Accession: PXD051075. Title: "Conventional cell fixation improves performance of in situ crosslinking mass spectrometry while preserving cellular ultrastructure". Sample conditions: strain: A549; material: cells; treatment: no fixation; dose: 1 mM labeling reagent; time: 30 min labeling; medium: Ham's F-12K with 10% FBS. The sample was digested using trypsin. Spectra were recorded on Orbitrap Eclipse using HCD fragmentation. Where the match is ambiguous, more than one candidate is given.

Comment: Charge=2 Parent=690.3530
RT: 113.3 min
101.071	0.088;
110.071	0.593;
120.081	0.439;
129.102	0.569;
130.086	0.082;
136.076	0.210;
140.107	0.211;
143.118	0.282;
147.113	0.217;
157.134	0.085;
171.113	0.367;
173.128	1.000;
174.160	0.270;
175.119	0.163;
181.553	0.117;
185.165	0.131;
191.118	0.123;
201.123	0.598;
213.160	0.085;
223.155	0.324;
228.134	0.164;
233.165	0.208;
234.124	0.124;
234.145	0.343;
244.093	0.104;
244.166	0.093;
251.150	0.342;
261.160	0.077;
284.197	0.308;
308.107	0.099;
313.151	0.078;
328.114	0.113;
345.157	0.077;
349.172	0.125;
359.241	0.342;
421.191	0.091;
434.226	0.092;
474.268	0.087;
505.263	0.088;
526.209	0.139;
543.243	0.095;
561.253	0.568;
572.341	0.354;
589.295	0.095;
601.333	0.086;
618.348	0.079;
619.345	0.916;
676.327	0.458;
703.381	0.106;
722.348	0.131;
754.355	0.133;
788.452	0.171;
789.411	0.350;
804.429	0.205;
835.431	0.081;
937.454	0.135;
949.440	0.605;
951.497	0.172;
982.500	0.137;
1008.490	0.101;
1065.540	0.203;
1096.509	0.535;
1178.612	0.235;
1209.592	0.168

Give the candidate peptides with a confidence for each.
AVLFC(+57.02)LSDDK(+56.03)R, 90%

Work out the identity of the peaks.
949.440 is y7 | 1096.509 is y8 | 676.327 is y5 | 120.081 is imm F | 171.113 is b2 | 789.411 is y6 | 359.241 is y2 | 284.197 is b3 | 143.118 is a2 | 1209.592 is y9 | 175.119 is y1 | 589.295 is y4 | 421.191 is int LFC(+57.02) | 474.268 is y3